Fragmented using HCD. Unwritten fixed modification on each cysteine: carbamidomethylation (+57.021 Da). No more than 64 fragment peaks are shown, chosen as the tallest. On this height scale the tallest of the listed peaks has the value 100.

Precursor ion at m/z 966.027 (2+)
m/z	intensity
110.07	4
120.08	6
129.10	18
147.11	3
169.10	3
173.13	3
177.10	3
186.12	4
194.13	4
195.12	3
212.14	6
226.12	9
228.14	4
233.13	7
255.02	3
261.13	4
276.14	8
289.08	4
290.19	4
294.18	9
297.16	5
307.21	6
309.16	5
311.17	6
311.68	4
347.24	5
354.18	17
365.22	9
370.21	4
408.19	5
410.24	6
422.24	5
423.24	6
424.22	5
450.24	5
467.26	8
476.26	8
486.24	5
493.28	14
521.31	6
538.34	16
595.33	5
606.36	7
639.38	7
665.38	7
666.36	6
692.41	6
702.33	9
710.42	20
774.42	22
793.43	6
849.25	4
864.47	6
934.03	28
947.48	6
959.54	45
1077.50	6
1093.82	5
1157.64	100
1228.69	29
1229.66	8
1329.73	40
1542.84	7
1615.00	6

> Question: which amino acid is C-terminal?
K, lysine.

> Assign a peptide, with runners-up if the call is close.
KM(ox)LNVTAPTPQQLQAFK
Match probability: 99%

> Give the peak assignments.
{"y1": 147.11, "y2": 294.18, "y3": 365.22, "y4": 493.28, "y5": 606.36, "y8": 959.54, "y10": 1157.64, "y11": 1228.69, "y12": 1329.73, "y14": 1542.84, "b2": 276.14, "b7": 774.42, "y1-H2O": 129.10, "y4-NH3": 476.26, "b2-CH4SO": 212.14, "b4-NH3": 486.24, "b5-CH4SO": 538.34, "b7-CH4SO": 710.42, "precursor-CH4SO 2+": 934.03, "AP internal": 169.10, "PQ internal": 226.12, "LN internal": 228.14, "M(ox)L-CO internal": 233.13, "M(ox)L internal": 261.13, "PQQ internal": 354.18, "PTPQ internal": 424.22, "PQQLQ internal": 595.33, "PQQLQA internal": 666.36, "imm F": 120.08}